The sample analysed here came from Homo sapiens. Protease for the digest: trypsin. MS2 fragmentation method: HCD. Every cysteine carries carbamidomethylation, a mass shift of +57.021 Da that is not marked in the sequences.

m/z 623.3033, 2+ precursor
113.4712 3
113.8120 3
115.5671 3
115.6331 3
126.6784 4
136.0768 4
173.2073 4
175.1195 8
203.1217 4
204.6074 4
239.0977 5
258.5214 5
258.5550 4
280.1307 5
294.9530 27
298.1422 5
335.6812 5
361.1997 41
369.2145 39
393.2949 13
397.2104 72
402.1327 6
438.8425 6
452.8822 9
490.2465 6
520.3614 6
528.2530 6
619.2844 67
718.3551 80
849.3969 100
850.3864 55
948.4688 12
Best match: [Gln->pyro-Glu]-QSVVMVEEWR
ID confidence: near certain, 99%
Mods: cyclisation to pyroglutamate on the N-terminus
Chemical formula: C55H84N14O17S
Precursor mass error: +4.9 ppm
Intensity explained: 72%
Source protein: Calcium homeostasis modulator protein 3 (CALHM3, Q86XJ0)
Protein's organism: Homo sapiens
Marked peaks:
y6: 849.3969
y5: 718.3551
b4: 397.2104
y4: 619.2844
y2: 361.1997
a4: 369.2145
y7: 948.4688
y1: 175.1195
y3: 490.2465
b5: 528.2530
b3-H2O: 280.1307
b3: 298.1422